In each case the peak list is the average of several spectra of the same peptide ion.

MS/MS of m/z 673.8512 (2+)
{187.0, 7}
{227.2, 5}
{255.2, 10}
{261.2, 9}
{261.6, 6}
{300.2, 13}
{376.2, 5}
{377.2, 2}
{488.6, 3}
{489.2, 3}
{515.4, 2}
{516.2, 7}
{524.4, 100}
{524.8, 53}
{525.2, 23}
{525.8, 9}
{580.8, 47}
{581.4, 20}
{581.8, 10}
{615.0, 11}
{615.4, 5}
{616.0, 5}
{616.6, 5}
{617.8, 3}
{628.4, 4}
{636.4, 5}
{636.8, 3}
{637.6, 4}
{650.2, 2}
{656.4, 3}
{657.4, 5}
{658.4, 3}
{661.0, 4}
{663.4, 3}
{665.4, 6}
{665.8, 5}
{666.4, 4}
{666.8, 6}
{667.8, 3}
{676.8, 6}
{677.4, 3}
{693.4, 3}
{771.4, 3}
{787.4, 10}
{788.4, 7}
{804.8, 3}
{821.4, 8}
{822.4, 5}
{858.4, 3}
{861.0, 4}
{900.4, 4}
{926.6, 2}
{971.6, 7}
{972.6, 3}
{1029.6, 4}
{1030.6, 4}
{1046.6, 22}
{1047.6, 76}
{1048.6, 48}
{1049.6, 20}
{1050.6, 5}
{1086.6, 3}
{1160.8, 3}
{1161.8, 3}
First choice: SVIPEGQFIDNK - 99%
Mods: none; Formula: C60H95N15O20; Theoretical neutral mass: 1345.6878 Da; Order not shown by the fragments: S1-V2, P4-E5, G6-Q7, N11-K12
Peak annotations: y2 = 261.2, y3 = 376.2, y4 = 489.2, y5 = 636.4, y7 = 821.4, y9 = 1047.6, y9^2+ = 524.4, y10^2+ = 580.8, b2 = 187.0, b3 = 300.2, b8 = 858.4, b9 = 971.6, b10 = 1086.6, y9-H2O = 1029.6, b7-H2O = 693.4, y7 isotope = 822.4, b9 isotope = 972.6, y9 isotope = 1048.6

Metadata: This sample is of Danio rerio origin. Precursors were fragmented using CID. Fragments were measured at unit resolution, so match them within 0.5 m/z.